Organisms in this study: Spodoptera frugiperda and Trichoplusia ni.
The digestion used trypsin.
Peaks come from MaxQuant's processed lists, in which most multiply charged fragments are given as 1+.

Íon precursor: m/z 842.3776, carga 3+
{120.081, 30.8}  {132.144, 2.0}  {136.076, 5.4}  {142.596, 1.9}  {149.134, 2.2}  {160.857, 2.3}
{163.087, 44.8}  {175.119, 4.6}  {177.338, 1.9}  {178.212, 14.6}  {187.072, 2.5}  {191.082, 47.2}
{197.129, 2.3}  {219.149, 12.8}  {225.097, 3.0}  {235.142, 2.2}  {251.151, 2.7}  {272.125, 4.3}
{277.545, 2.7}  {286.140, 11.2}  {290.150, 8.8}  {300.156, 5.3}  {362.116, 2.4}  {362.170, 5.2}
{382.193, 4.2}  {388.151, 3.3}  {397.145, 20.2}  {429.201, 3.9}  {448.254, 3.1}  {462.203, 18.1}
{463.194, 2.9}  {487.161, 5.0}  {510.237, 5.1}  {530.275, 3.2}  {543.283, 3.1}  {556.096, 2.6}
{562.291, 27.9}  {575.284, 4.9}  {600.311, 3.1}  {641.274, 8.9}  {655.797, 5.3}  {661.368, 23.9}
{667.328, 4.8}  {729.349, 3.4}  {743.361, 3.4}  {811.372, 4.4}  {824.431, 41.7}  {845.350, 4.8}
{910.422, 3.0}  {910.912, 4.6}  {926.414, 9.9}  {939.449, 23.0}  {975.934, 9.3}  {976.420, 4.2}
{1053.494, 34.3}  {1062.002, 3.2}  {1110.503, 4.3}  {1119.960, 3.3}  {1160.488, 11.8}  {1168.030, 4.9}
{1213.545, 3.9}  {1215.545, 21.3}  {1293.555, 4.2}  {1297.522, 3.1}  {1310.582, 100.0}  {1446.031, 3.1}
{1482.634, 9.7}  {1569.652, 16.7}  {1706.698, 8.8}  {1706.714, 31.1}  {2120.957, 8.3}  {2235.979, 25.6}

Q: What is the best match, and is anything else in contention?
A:
1) (+43.01)-FVDGLMIHSGDPC(+57.02)NDYVNTATR: fairly high

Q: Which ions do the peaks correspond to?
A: y1 175.119 | y4 448.254 | y5 562.291 | y6 661.368 | y7 824.431 | y8 939.449 | y9 1053.494 | y10 1213.545 | y11 1310.582 | y11++ 655.797 | y13 1482.634 | y14 1569.652 | y15 1706.714 | y16++ 910.422 | y17++ 975.934 | y19 2120.957 | y20 2235.979 | y21++ 1168.030 | b1 191.082 | b2 290.150 | b4 462.203 | b5 575.284 | b11 1215.545 | y11-NH3 1293.555 | y15-NH3++ 845.350 | a1 163.087 | int HS 225.097 | int IH 251.151 | int VDG 272.125 | int DGL 286.140 | int MIH 382.193 | int HSGD 397.145 | int DPC(+57.02)N 487.161 | imm. F 120.081 | imm. Y 136.076

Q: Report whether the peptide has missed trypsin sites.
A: Count: 0.